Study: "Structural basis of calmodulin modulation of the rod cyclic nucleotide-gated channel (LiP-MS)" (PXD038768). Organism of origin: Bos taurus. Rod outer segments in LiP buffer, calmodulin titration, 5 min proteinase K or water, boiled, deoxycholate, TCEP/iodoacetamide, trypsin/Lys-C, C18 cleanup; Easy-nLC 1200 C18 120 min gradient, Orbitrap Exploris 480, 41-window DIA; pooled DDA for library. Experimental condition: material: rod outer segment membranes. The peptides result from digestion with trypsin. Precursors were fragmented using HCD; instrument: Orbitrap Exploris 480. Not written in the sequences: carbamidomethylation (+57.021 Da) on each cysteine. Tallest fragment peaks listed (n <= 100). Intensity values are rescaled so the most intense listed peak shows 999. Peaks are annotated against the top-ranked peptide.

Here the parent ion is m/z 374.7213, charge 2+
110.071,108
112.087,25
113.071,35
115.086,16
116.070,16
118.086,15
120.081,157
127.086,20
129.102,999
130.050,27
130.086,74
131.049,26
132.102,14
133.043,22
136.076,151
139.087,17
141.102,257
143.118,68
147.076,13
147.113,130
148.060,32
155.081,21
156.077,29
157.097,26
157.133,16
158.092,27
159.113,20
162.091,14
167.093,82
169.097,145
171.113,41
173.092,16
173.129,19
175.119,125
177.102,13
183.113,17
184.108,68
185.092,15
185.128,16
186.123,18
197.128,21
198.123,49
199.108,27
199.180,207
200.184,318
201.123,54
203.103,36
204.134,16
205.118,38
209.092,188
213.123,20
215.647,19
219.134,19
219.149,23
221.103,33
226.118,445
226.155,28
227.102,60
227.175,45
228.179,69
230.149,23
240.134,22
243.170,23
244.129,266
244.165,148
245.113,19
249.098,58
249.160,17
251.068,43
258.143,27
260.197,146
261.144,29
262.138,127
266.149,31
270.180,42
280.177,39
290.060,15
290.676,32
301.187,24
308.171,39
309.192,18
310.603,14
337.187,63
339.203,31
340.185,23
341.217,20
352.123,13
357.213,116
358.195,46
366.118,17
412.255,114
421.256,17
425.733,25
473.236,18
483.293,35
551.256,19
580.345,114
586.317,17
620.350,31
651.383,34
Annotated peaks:
  147.113 y1+
  244.165 y2+
  412.255 y4+
  483.293 y5+
  580.345 y6+
  290.676 y6++
  651.383 y7+
  169.097 b2+
  266.149 b3+
  337.187 b4+
  129.102 y1-H2O+
  130.086 y1-NH3+
  226.155 y2-H2O+
  141.102 a2+
  309.192 a4+
Call: PAPAPAPK
Reliability: 99%
Modifications: none
Bond coverage: 6 of 7
Measured neutral mass: 747.428 Da
Specificity: one end was not made by the enzyme